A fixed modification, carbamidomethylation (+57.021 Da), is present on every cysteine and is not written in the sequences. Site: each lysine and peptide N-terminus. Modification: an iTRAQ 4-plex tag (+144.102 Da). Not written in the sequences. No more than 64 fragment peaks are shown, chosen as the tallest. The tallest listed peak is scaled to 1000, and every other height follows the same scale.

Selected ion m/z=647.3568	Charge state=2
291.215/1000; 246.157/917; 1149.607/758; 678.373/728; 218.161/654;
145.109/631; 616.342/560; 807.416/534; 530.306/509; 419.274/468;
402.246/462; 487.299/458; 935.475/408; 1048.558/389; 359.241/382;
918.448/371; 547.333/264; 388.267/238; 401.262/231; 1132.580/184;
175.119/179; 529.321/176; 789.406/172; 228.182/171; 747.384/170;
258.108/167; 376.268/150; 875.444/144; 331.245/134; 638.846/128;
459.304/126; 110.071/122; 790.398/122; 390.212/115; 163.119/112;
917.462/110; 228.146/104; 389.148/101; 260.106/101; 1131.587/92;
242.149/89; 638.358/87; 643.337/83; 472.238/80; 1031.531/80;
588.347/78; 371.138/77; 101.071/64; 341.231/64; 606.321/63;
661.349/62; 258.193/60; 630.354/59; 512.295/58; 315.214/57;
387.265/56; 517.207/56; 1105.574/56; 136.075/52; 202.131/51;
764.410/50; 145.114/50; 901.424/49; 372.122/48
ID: TIQEMQQK
Confidence: confident
Modified residues: only the fixed ones
Precursor mass error: -0.9 ppm
Matched intensity: 78%
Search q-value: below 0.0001
Matched peaks:
y1 291.215
b1 246.157
y4 678.373
a1 218.161
tag ion 145.109
b4 616.342
y5 807.416
y3-NH3 530.306
y2 419.274
y2-NH3 402.246
b3 487.299
y6 935.475
y7 1048.558
b2 359.241
y6-NH3 918.448
y3 547.333
y2-H2O 401.262
y3-H2O 529.321
y5-H2O 789.406
b5 747.384
internal-QE 258.108
b6 875.444
a2 331.245
parent-NH3++ 638.846
a3 459.304
y6-H2O 917.462
internal-QEM 389.148
internal-MQ 260.106
internal-IQ 242.149
parent-H2O++ 638.358
y7-NH3 1031.531
a4 588.347
internal-QEM-H2O 371.138
imm Q 101.071
b2-H2O 341.231
y4-NH3 661.349
internal-QEMQ 517.207

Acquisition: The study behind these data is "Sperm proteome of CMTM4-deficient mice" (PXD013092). In terms of species, the sample is from Mus musculus. Sample details: material: sperm; itraq mix: Cmtm4 knockout and wild type. The proteins underwent trypsin digestion. These spectra were measured on Q Exactive.